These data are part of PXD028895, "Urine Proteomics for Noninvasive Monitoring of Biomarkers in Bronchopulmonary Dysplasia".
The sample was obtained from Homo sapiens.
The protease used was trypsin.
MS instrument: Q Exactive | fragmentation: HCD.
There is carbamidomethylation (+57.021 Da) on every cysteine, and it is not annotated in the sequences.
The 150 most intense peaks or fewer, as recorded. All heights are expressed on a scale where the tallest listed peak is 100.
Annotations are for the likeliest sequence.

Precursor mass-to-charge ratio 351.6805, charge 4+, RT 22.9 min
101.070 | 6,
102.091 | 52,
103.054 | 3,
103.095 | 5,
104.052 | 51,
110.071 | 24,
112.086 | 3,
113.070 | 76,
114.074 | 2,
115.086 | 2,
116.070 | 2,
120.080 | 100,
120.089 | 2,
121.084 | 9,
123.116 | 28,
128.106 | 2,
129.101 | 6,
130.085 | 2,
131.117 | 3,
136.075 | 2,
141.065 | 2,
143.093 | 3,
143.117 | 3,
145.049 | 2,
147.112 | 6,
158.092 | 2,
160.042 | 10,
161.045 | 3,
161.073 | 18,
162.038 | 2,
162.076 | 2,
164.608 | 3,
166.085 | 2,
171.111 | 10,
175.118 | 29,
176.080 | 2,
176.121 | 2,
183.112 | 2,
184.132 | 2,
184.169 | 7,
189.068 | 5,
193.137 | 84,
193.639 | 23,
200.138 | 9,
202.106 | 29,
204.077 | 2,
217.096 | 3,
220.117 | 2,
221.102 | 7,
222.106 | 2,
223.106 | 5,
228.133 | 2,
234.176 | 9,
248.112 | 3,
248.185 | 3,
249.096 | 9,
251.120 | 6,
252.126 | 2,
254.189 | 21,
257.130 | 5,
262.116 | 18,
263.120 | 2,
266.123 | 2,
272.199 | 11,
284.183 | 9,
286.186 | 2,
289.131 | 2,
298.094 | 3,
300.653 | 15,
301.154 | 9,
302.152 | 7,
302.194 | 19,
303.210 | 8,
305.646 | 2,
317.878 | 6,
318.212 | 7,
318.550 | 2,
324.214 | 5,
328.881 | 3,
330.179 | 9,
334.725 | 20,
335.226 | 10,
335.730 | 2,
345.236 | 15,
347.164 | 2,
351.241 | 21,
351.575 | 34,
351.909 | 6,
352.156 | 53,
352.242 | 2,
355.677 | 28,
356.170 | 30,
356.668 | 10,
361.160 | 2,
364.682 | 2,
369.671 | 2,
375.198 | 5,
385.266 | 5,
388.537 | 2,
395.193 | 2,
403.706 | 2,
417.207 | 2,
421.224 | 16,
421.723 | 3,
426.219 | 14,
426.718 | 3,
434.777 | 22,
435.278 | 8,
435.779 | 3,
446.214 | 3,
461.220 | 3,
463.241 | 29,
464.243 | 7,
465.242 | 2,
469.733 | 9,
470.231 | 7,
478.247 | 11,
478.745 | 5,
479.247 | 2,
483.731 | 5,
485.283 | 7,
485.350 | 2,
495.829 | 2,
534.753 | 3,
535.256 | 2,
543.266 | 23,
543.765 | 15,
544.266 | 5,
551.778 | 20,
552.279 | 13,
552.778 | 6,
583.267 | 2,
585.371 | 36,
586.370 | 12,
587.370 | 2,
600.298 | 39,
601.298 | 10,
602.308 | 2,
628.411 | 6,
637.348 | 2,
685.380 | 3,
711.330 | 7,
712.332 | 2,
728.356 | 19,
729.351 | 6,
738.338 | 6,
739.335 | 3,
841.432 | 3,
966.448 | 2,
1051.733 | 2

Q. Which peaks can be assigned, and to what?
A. 147.112 [y1]; 303.210 [y2]; 463.241 [y3]; 600.298 [y4]; 300.653 [y4^2]; 728.356 [y5]; 364.682 [y5^2]; 841.432 [y6]; 421.224 [y6^2]; 478.247 [y7^2]; 551.778 [y8^2]; 171.111 [b2]; 302.152 [b3]; 130.085 [y1-NH3]; 446.214 [y3-NH3]; 583.267 [y4-NH3]; 711.330 [y5-NH3]; 356.170 [y5-NH3^2]; 469.733 [y7-NH3^2]; 543.266 [y8-NH3^2]; 143.117 [a2]; 101.070 [imm(Q)]; 104.052 [imm(M)]; 110.071 [imm(H)]; 120.080 [imm(F)]; 121.084 [imm(F) M+1]; 301.154 [y4^2 M+1]; 356.668 [y5-NH3^2 M+1]; 421.723 [y6^2 M+1]; 464.243 [y3 M+1]; 465.242 [y3 M+2]; 470.231 [y7-NH3^2 M+1]; 478.745 [y7^2 M+1]; 479.247 [y7^2 M+2]; 543.765 [y8-NH3^2 M+1]; 544.266 [y8-NH3^2 M+2]; 552.279 [y8^2 M+1]; 552.778 [y8^2 M+2]; 601.298 [y4 M+1]; 712.332 [y5-NH3 M+1]

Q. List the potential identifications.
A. LGMFNIQHCK(fo)K
Probability: 90%
Next best: none in contention